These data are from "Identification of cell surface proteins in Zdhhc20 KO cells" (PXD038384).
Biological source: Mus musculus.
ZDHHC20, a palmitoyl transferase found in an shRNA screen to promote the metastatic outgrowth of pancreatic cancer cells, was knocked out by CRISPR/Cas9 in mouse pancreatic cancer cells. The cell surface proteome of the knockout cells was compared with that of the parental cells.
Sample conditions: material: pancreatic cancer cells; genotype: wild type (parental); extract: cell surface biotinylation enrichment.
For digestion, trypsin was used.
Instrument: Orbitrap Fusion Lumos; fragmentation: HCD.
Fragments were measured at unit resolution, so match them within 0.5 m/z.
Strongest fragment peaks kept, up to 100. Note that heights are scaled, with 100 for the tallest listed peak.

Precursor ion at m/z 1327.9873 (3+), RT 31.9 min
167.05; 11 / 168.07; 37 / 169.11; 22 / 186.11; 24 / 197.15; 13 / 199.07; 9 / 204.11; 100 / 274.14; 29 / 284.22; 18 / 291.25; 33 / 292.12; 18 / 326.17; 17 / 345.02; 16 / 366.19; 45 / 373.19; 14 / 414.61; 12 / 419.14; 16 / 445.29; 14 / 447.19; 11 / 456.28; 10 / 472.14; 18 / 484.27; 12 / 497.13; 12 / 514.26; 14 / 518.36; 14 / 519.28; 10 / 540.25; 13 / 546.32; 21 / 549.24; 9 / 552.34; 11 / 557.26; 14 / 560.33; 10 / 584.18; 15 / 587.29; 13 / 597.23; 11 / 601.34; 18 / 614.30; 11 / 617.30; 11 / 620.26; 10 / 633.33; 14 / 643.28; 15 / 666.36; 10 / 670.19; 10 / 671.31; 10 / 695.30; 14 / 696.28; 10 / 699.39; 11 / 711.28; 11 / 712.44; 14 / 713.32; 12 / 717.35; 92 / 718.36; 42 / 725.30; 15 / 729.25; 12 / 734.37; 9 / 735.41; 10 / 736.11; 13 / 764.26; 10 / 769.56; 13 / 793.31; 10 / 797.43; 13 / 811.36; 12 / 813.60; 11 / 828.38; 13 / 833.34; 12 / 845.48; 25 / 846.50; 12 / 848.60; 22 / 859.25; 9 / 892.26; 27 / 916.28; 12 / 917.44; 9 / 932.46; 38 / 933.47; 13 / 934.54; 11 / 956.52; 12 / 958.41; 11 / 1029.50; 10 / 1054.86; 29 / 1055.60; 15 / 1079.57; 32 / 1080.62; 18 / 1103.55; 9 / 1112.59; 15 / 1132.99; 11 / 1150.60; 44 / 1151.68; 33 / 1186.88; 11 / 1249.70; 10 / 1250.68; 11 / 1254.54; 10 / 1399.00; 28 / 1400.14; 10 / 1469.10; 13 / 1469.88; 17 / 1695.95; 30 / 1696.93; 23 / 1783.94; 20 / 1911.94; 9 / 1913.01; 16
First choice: SSIGQNM[Oxidation]VTIVQSNGNLDPVESPEGYVAFSKPTEVSGK (high)
PTMs: oxidation on M7 | Elemental formula: C171H273N45O62S | Calculated mass: 3980.9313 Da | Precursor error: +2.2 ppm | Cleavages seen: 18 of 37 | Protein's organism: Mus musculus | Precursor neutral mass: 3980.940 Da | Stretches of unproven order: S1-N6, T9-D18, E21-S22, P23-E24, G25-Y26, E34-V35, G37-K38
What each peak is: 204.11 y2, 291.25 y3, 519.28 y5, 620.26 y6, 717.35 y7, 845.48 y8, 932.46 y9, 1079.57 y10, 540.25 y10++, 1150.60 y11, 1249.70 y12, 1469.88 y14, 735.41 y14++, 1695.95 y16, 848.60 y16++, 1911.94 y18, 956.52 y18++, 671.31 y19+++, 1054.86 y20++, 587.29 b6, 734.37 b7, 833.34 b8, 186.11 y2-H2O, 274.14 y3-NH3, 373.19 y4-NH3, 699.39 y7-H2O, 1029.50 b10-H2O, 718.36 y7 iso1, 846.50 y8 iso1, 933.47 y9 iso1, 1080.62 y10 iso1, 1151.68 y11 iso1, 1696.93 y16 iso1